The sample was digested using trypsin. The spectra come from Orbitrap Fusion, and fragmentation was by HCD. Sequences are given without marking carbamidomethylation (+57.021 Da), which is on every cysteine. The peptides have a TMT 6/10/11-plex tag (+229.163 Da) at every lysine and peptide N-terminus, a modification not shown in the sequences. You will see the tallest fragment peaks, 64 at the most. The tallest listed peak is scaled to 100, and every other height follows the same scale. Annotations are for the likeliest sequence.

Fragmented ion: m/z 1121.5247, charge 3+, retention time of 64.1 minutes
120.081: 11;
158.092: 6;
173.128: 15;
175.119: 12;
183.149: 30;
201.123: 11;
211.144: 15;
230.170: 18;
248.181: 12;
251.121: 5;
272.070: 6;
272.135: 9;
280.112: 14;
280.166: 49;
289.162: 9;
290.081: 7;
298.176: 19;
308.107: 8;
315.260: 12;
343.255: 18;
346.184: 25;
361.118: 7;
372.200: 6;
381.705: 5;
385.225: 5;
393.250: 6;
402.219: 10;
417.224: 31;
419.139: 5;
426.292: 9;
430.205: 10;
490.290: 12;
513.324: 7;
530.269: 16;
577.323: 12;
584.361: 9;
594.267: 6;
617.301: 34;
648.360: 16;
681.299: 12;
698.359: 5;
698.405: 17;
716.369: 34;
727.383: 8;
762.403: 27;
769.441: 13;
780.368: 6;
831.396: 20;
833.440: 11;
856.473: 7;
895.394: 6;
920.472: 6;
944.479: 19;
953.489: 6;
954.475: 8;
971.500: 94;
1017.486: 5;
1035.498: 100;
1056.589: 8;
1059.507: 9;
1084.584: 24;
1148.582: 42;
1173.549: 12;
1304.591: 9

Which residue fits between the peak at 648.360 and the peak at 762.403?
Gap of 114.043 observed, consistent with residue mass 114.043 for asparagine (N).

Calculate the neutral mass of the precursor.
That works out to 3361.552 Da: (m/z − 1.00728) × 3.

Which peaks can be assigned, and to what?
175.119,y1+ +R
289.162,y2+ +N
594.267,y5+ +GTM(ox)
681.299,y6+ +S
780.368,y7+ +V
895.394,y8+ +D
343.255,b1+ +L
490.290,b2+ +M(ox)
577.323,b3+ +S
648.360,b4+ +A
762.403,b5+ +N
833.440,b6+ +A
920.472,b7+ +S
1035.498,b8+ +D
1148.582,b9+ +L
158.092,y1-NH3+
272.135,y2-NH3+
372.200,y3-CH4SO+
530.269,y5-CH4SO+
617.301,y6-CH4SO+
716.369,y7-CH4SO+
831.396,y8-CH4SO+
944.479,y9-CH4SO+
1059.507,y10-CH4SO+
1173.549,y11-CH4SO+
1304.591,y12-CH4SO+
426.292,b2-CH4SO+
513.324,b3-CH4SO+
584.361,b4-CH4SO+
698.405,b5-CH4SO+
769.441,b6-CH4SO+
856.473,b7-CH4SO+
971.500,b8-CH4SO+
1017.486,b8-H2O+
1084.584,b9-CH4SO+
315.260,a1+
280.166,int. PLS-H2O
298.176,int. PLS
361.118,int. MND
120.081,imm F
230.170,tag ion

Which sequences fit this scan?
1. LM(ox)SANASDLPLSIECFMNDIDVSGTM(ox)NR: 99%

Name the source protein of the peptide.
Heat shock 70 kDa protein 4 (Hspa4, O88600), residues 276 to 303.

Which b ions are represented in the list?
b1, b2, b3, b4, b5, b6, b7, b8 and b9.

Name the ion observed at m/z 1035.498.
The peak at m/z 1035.498 comes from b8+, that is, the first 8 residues (LMSANASD), charge 1+.